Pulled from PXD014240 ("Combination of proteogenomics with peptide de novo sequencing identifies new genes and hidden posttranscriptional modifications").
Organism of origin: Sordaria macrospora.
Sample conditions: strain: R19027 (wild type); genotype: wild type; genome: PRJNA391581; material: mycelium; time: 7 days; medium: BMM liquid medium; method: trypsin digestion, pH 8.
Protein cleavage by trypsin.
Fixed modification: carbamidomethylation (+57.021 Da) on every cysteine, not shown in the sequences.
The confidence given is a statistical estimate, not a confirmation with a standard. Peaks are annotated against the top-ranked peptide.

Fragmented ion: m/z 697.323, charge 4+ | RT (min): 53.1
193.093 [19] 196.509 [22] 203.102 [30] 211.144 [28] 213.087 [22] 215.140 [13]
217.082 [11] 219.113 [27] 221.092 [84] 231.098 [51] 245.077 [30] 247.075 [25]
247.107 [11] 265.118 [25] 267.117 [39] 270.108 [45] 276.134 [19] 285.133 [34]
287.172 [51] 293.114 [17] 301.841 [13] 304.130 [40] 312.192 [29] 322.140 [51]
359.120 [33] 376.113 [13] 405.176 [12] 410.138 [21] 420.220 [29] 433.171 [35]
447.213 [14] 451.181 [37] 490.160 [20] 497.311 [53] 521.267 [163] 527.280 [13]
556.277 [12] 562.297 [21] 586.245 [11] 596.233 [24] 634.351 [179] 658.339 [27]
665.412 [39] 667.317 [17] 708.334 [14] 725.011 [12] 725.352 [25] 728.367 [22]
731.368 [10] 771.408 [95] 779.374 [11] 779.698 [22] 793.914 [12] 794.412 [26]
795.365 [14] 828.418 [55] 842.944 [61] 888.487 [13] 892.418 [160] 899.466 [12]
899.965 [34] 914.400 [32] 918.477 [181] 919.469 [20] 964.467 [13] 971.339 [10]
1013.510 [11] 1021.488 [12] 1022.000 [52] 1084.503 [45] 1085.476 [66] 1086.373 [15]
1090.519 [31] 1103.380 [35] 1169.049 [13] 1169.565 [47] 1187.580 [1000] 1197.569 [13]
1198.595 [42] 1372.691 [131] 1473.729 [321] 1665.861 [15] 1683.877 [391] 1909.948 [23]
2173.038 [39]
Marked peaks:
y_4 420.220
y_5 +T 521.267
y_6 +L 634.351
y_7 +H 771.408
y_8 +F 918.477
y_10 +GD 1090.519
y_11 +P 1187.580
y_12(2+) +K 658.339
y_13 +G 1372.691
y_14 +T 1473.729
y_15(2+) +I 793.914
y_16 +P 1683.877
y_17(2+) +N 899.466
y_19(2+) +DE 1021.488
y_20 +M 2173.038
y_20(3+) 725.011
y_21(3+) +Y 779.374
b_2 +YG 221.092
b_3 +T 322.140
b_4 +E 451.181
y_11-H2O 1169.565
y_14-H2O(2+) 728.367
y_16-H2O 1665.861
y_18-NH3 1909.948
b_3-H2O 304.130
b_4-H2O 433.171
b_5-H2O 596.233
b_8-H2O 971.339
b_9-NH3 1086.373
internal TE-CO 203.102
internal PI 211.144
internal TE-H2O 213.087
internal IT 215.140
internal DE-CO 217.082
internal TE 231.098
internal DE 245.077
internal MD 247.075
internal EY-CO 265.118
internal PGD 270.108
internal FH 285.133
internal TGK 287.172
internal EY 293.114
internal PIT 312.192
internal DEN 359.120
internal YMD 410.138
internal MDEN 490.160
internal PITGK 497.311
internal PGDFHL 667.317
y_20(3+) iso1 725.352
Suggested sequence: YGTEYMDENPITGKPGDFHLTSTGR (prob. 99%)
Calculated mass: 2785.2654 Da
Species: Sordaria macrospora
Precursor neutral mass: 2785.263 Da